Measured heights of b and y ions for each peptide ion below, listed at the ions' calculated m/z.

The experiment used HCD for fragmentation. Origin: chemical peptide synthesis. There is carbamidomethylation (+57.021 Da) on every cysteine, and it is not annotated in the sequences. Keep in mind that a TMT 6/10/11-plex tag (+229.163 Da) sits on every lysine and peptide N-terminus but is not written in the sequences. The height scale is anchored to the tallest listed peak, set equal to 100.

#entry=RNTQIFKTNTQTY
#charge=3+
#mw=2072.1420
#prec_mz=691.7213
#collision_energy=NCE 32
   mass/charge      rel. int.     assignment
============================================
      1231.652           11.8             y8
      1084.584            5.9             y7
       989.573            5.9             b6
       946.541           14.7          b12++
       896.018           82.3          b11++
       842.505            8.8             b5
       831.988           50.0          b10++
       781.464           58.8           b9++
       729.421           11.8             b4
       724.443           23.5           b8++
       673.919           61.7           b7++
       601.362            5.9             b3
       495.290           23.5           b6++
       421.756           35.3           b5++
       411.187            8.8             y3
       386.271           11.8             b1
       365.214           35.3           b4++
       301.185           11.8           b3++
       283.129          100.0             y2
       250.661           20.6           b2++
       193.639            8.8           b1++
       182.081           61.7             y1

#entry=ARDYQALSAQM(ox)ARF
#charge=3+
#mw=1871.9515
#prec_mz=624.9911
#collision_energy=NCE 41
   mass/charge      rel. int.     assignment
============================================
      1205.648            7.8             b9
      1134.610            5.9             b8
      1047.578            7.8             b7
       934.494           25.5             b6
       863.457           23.5             b5
       739.356            5.9             y6
       735.399           23.5             b4
       667.357           47.1          b10++
       603.327           56.9           b9++
       572.335           19.6             b3
       567.809           90.2           b8++
       540.260            5.9             y4
       524.293           62.7           b7++
       467.751           82.4           b6++
       432.232           90.2           b5++
       393.224           35.3             y3
       368.203           19.6           b4++
       322.187           11.8             y2
       301.207           21.6             b1
       286.671          100.0           b3++
       229.158           23.5           b2++
       166.086           23.5             y1

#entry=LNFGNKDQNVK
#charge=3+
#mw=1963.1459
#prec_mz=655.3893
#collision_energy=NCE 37
   mass/charge      rel. int.     assignment
============================================
      1489.816            2.0             b9
      1360.795            3.0             y8
      1247.715            6.0             b7
       832.473           20.0             y5
       811.457           53.0          y10++
       794.946           18.0          b10++
       775.430           12.0             b5
       754.435           25.0           y9++
       745.412           46.0           b9++
       717.446           61.0             y4
       688.390           17.0           b8++
       680.901           30.0           y8++
       661.387            9.0             b4
       652.390            9.0           y7++
       624.361          100.0           b7++
       604.366           15.0             b3
       595.369           11.0           y6++
       589.387           23.0             y3
       566.848           10.0           b6++
       475.344           26.0             y2
       457.297           37.0             b2
       376.276           69.0             y1
       343.254           50.0             b1

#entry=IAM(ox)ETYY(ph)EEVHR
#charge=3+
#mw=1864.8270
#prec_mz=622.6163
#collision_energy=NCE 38
   mass/charge      rel. int.     assignment
============================================
      1176.472            7.0             y8
      1075.424           42.0             y7
       954.480           12.0             b6
       912.361           76.0             y6
       791.417           29.0             b5
       690.369           45.0             b4
       669.331           75.0             y5
       588.740            5.0           y8++
       561.327           60.0             b3
       540.289           44.0             y4
       538.216           20.0           y7++
       456.684           11.0           y6++
       414.291          100.0             b2
       411.246           42.0             y3
       343.254           31.0             b1
       335.169            2.0           y5++
       312.178           52.0             y2
       206.127            4.0           y3++
       175.119           74.0             y1
       156.593            3.0           y2++